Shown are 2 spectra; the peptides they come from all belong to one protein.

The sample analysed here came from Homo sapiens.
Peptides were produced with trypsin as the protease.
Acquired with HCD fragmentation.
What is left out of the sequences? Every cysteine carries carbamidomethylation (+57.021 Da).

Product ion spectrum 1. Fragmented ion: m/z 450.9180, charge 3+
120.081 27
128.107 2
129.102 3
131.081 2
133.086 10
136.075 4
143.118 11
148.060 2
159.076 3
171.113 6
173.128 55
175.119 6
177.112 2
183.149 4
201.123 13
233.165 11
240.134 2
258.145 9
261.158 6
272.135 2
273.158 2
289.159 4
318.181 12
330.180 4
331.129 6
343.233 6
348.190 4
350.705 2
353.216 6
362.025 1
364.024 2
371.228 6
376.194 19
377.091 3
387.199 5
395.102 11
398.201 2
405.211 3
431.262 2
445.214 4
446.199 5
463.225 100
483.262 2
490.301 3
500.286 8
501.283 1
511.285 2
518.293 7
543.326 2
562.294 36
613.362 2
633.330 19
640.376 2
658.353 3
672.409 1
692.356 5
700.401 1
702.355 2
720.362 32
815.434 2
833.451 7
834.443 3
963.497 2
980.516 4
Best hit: SIGIFLSAVSSNR (confidence 0.99)
Ions assigned: 175.119 = y1, 289.159 = y2, 376.194 = y3, 463.225 = y4, 562.294 = y5, 633.330 = y6, 720.362 = y7, 833.451 = y8, 980.516 = y9, 201.123 = b2, 258.145 = b3, 371.228 = b4, 518.293 = b5, 272.135 = y2-NH3, 445.214 = y4-H2O, 446.199 = y4-NH3, 702.355 = y7-H2O, 815.434 = y8-H2O, 240.134 = b3-H2O, 353.216 = b4-H2O, 500.286 = b5-H2O, 700.401 = b7-H2O, 173.128 = a2, 343.233 = a4, 490.301 = a5, 131.081 = SA-CO internal, 143.118 = IG-CO internal, 159.076 = SA internal, 171.113 = IG internal, 233.165 = IF-CO internal, 261.158 = IF internal, 318.181 = GIF internal, 330.180 = FLS-H2O internal, 348.190 = FLS internal, 431.262 = IGIF internal, 120.081 = imm. F

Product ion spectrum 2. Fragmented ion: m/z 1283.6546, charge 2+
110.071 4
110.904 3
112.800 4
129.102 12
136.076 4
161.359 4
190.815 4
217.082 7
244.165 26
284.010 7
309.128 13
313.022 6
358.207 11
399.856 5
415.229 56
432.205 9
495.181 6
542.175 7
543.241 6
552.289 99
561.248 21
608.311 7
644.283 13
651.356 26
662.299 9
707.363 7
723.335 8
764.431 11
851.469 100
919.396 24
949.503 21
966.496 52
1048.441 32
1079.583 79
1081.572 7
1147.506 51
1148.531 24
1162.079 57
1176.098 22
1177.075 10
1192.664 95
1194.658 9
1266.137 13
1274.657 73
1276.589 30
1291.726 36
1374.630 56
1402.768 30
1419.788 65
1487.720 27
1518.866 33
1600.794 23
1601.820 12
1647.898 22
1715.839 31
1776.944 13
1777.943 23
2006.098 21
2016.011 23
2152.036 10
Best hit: SKSEETQEEVQVLLDSLVHGNPK (confidence 0.99)
Ions assigned: 244.165 = y2, 358.207 = y3, 415.229 = y4, 552.289 = y5, 651.356 = y6, 764.431 = y7, 851.469 = y8, 966.496 = y9, 1079.583 = y10, 1192.664 = y11, 1291.726 = y12, 1419.788 = y13, 1518.866 = y14, 1647.898 = y15, 1776.944 = y16, 1176.098 = y21^2, 432.205 = b4, 561.248 = b5, 662.299 = b6, 919.396 = b8, 1048.441 = b9, 1147.506 = b10, 1374.630 = b12, 1487.720 = b13, 1600.794 = b14, 1715.839 = b15, 1162.079 = b21^2, 129.102 = y1-H2O, 1402.768 = y13-NH3, 543.241 = b5-H2O, 644.283 = b6-H2O, 1274.657 = prec-H2O^2, 217.082 = SE internal, 309.128 = HGN internal, 110.071 = imm. H, 1777.943 = y16 13C

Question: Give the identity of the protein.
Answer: Armadillo-like helical domain containing protein 1 (ARMH1, Q6PIY5).

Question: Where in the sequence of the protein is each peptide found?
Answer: SIGIFLSAVSSNR (82-94), SKSEETQEEVQVLLDSLVHGNPK (159-181).

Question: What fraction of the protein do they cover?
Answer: 36/440 residues (8%).